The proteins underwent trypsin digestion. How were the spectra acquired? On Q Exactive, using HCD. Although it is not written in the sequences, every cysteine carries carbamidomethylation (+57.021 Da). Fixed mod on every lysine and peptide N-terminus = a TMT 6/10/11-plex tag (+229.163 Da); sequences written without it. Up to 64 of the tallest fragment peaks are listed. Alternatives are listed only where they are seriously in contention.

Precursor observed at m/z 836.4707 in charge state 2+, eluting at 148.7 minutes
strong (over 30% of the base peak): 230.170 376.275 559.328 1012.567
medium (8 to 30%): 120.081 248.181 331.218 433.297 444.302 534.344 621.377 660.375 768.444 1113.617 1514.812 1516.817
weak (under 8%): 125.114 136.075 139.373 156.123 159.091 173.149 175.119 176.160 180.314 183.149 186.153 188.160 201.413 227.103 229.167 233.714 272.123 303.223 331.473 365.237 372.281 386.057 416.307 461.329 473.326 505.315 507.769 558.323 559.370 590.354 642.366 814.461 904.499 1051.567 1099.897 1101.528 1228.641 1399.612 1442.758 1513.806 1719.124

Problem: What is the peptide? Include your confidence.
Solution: TLDTPFFSTGK (99%)

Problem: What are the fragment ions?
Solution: b3 (559.328) | cleaved tag (230.170) | y7 (1012.567) | y1 (376.275) | y4 (621.377) | y8 (1113.617) | b1 (331.218) | y2 (433.297) | y5 (768.444) | b4 (660.375) | b2 (444.302) | y3 (534.344) | F immonium (120.081) | b6 (904.499) | a1 (303.223) | y9 (1228.641) | b7 (1051.567) | b4-18 (642.366) | a2 (416.307)

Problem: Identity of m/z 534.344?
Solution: m/z 534.344 is due to y3, that is, the last 3 residues (TGK), charge 1+.

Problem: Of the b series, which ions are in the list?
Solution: b1, b2, b3, b4, b6 and b7.

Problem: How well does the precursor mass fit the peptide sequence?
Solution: By calculation the m/z is 836.4715, which means an error of -1.0 ppm.

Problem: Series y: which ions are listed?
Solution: y1, y2, y3, y4, y5, y7, y8 and y9.